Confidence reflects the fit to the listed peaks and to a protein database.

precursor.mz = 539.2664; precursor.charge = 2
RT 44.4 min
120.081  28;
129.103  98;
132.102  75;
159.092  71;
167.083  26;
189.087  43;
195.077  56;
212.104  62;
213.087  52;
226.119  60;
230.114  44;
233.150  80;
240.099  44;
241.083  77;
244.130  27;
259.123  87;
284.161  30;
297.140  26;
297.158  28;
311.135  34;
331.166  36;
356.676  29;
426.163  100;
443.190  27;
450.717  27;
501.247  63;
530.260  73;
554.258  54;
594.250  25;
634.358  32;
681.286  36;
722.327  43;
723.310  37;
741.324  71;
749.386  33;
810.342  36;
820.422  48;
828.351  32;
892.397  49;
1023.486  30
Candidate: QEADKWSTL
P(correct): 99%
Competing matches: -
Molecular formula: C47H72N12O17
Calculated mass: 1076.5138 Da
Matched intensity: 52%
Backbone bonds with an ion: 5 of 8
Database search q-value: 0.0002
Protein: Conserved oligomeric Golgi complex subunit 7 (COG7, P83436)
Explained peaks:
ion	m/z
y1	132.102
W immonium	159.092
ST internal	189.087
a2	230.114
y2	233.150
b2-H2O	240.099
b2-NH3	241.083
DK internal	244.130
b3-H2O	311.135
b4-H2O	426.163
ADKW internal	501.247
p-H2O²⁺	530.260
b5-H2O	554.258
y5	634.358
b6-NH3	741.324
y6	749.386
y7	820.422
b7-NH3	828.351

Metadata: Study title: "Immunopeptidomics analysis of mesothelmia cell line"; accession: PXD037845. Sample origin: Homo sapiens. HLA class I immunopeptidome of a patient-derived epithelioid mesothelioma cell line, explored to find candidate tumor antigens (cancer testis antigens, endogenous retrovirus-derived and modified peptides) for vaccines. HLA-I peptides were immunoprecipitated from one cell line and fractionated into 10 pooled RP-HPLC fractions, each analysed by LC-MS/MS. There was no protease digestion in this experiment. The peptides were measured on Orbitrap Fusion.